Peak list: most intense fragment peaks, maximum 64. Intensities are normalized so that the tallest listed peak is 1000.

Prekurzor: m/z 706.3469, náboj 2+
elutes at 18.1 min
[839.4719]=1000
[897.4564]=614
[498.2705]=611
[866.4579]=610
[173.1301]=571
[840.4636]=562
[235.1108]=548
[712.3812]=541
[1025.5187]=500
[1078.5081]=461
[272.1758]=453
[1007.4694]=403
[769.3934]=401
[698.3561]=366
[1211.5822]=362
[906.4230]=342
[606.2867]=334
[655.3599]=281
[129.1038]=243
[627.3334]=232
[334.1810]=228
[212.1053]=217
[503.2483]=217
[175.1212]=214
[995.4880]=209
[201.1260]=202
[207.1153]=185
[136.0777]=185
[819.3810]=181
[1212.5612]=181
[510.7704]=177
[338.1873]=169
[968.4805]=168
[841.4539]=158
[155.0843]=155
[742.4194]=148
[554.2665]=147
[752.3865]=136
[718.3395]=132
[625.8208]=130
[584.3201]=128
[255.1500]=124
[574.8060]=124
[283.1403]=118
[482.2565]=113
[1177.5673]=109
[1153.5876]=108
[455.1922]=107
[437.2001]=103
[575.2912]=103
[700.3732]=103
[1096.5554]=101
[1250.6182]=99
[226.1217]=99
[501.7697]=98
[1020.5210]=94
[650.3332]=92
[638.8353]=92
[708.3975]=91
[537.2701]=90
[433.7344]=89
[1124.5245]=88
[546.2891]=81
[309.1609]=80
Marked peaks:
175.1212 → y1 +R
503.2483 → y4 +PC(+57.02)A
718.3395 → y6 +NT
819.3810 → y7 +T
906.4230 → y8 +S
1007.4694 → y9 +T
1078.5081 → y10 +A
1177.5673 → y11 +V
235.1108 → b2 +YA
334.1810 → b3 +V
575.2912 → b6-H2O
207.1153 → a2
136.0777 → imm Y
Proposed peptides:
* YAVATSTNTPC(+57.02)AR, probability 0.99
Mods: carbamidomethylation on C11; Theoretical neutral mass: 1410.6562 Da; Precursor mass error: +16.3 ppm; Backbone bonds with an ion: 8 of 12; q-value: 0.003; Source protein: Cleavage and polyadenylation specificity factor subunit 1 (CPSF1, Q10570); Position in protein: 1034-1046; Peptide ends: one end was not made by the enzyme

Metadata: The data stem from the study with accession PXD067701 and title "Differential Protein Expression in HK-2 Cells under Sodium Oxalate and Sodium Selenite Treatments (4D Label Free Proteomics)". Origin (species): Homo sapiens. Conditions of this sample: strain: HK-2; material: cells. The protease used was trypsin. The peptide ions were fragmented by HCD; the mass spectrometer was Q Exactive.